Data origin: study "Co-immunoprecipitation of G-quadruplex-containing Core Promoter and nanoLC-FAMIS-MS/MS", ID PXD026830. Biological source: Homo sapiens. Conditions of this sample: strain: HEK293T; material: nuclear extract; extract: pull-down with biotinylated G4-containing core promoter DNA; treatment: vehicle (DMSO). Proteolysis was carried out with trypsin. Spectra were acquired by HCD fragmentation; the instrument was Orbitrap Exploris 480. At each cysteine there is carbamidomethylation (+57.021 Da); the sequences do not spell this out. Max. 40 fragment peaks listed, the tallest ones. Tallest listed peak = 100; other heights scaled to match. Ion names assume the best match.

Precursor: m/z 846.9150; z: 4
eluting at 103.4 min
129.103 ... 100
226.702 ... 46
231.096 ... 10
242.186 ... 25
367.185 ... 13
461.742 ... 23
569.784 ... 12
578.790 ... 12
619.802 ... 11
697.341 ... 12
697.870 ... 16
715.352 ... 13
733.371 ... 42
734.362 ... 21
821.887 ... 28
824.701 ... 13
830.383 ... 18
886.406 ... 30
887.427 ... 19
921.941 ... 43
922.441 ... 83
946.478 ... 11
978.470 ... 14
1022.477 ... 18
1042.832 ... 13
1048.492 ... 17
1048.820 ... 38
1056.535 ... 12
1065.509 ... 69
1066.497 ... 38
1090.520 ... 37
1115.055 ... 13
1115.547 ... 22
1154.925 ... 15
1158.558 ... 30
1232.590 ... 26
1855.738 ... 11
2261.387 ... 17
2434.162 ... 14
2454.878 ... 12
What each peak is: 922.44 (y18²⁺ 13C), 1065.51 (y21²⁺), 921.94 (y18²⁺), 733.37 (y6), 1048.82 (y31³⁺ 13C), 1090.52 (y10), 886.41 (y17²⁺), 1158.56 (y23²⁺), 242.19 (b2), 461.74 (b9²⁺), 1115.55 (y22²⁺ 13C), 830.38 (y7-NH3), 1048.49 (y31³⁺), 978.47 (y19²⁺), 367.19 (y6²⁺), 1115.06 (y22²⁺), 715.35 (b14²⁺), 569.78 (b11-H2O²⁺), 697.34 (b7-NH3), 578.79 (b11²⁺), 619.80 (b12-NH3²⁺), 946.48 (y8), 231.10 (internal-TE)
Rank 1: LKTEQGGAHFSVSSLAEGSVTSVGSVNPAENFR and a sodium ion in place of a proton (+21.982 Da), position not fixed by the fragments, 0.40
Neutral mass: 3383.631 Da